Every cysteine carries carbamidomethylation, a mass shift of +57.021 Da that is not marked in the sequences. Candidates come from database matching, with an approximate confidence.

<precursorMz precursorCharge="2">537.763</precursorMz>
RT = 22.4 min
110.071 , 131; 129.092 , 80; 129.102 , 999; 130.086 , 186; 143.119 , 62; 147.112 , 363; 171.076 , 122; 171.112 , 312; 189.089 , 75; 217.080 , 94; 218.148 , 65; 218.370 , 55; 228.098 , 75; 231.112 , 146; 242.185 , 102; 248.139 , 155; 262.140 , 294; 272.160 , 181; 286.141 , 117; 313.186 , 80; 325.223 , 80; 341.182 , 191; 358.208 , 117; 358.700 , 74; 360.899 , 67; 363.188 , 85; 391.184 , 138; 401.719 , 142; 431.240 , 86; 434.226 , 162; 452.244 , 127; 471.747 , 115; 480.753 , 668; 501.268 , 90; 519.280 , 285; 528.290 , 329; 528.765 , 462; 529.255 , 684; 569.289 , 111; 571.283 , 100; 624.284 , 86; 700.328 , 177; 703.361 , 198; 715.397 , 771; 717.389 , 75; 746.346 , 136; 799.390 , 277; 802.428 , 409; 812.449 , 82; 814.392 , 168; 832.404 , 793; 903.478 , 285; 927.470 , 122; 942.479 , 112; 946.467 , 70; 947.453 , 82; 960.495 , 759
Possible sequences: {"QFVEHASEK": "confident, 99%"}
Molecular formula: C47H71N13O16; Matched intensity: 34%; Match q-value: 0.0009; Protein match: Mitofusin-2 (MFN2, O95140); Residues the ladder does not order: S7-E8
Marked peaks: 110.071 H immonium; 129.102 y1-H2O; 130.086 y1-NH3; 147.112 y1; 248.139 a2; 286.141 y5²⁺; 363.188 y3; 391.184 b7-H2O²⁺; 434.226 y4; 528.765 precursor-H2O²⁺; 529.255 precursor-NH3²⁺; 571.283 y5; 624.284 b5-NH3; 700.328 y6; 799.390 y7; 946.467 y8
Probable second peptide in the scan: IGTSPVKEDK/2 at m/z 537.29, with 171.112 b2; 262.140 y2; 272.160 b3; 519.280 y4; 715.397 y6; 802.428 y7; 812.449 b8; 903.478 y8; 960.495 y9

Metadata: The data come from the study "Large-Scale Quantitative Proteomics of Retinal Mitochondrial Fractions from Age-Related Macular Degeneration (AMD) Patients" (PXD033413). Derived from Homo sapiens. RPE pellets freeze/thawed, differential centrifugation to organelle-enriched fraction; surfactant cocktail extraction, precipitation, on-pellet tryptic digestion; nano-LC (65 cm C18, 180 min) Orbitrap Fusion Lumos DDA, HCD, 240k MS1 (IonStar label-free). Experimental condition: material: retinal pigment epithelium, organelle-enriched fraction; clinical group: early AMD (Minnesota Grading System stage 2). Digestion enzyme: trypsin. MS/MS acquired on Orbitrap Fusion Lumos.